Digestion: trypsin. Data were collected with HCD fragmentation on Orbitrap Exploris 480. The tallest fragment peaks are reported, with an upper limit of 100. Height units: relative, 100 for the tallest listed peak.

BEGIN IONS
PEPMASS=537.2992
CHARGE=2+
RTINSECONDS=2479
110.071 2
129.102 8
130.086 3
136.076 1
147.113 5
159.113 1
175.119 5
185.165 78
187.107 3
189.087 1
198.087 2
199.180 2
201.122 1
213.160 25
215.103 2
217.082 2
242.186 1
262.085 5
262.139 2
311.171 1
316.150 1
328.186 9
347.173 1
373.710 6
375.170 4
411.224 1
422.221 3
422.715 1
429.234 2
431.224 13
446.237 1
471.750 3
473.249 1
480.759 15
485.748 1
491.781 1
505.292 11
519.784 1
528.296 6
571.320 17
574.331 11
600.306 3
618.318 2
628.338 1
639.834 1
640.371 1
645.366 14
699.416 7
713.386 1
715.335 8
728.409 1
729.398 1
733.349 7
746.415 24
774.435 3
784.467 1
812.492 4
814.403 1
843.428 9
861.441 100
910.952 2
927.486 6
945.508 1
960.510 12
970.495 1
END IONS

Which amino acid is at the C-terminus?
The residue is lysine (K).

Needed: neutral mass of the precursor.
1072.584 Da, i.e. (m/z − 1.00728) × 2.

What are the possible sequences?
LVDTAGRVDK - 0.99

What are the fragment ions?
y1-H2O+: 129.10
y1-NH3+: 130.09
y1+: 147.11
a2+: 185.17
internal-VD-CO: 187.11
internal-DT-CO: 189.09
b2+: 213.16
internal-VD: 215.10
internal-DT: 217.08
y2+: 262.14
internal-VDT: 316.15
b3+: 328.19
y7++: 373.71
b4-H2O+: 411.22
y8-H2O++: 422.22
y8-NH3++: 422.72
b4+: 429.23
y8++: 431.22
y9-H2O++: 471.75
y9++: 480.76
parent-H2O++: 528.30
y5+: 574.33
y6-NH3+: 628.34
y6+: 645.37
y7-H2O+: 728.41
y7+: 746.42
y8-H2O+: 843.43
y8+: 861.44
b9+: 927.49
y9+: 960.51
Probable co-eluting peptide: M[+15.9949]NIKPLADR (2+), giving y1+ 175.12, b2+ 262.09, b3+ 375.17, y5+ 571.32, y6+ 699.42, y7+ 812.49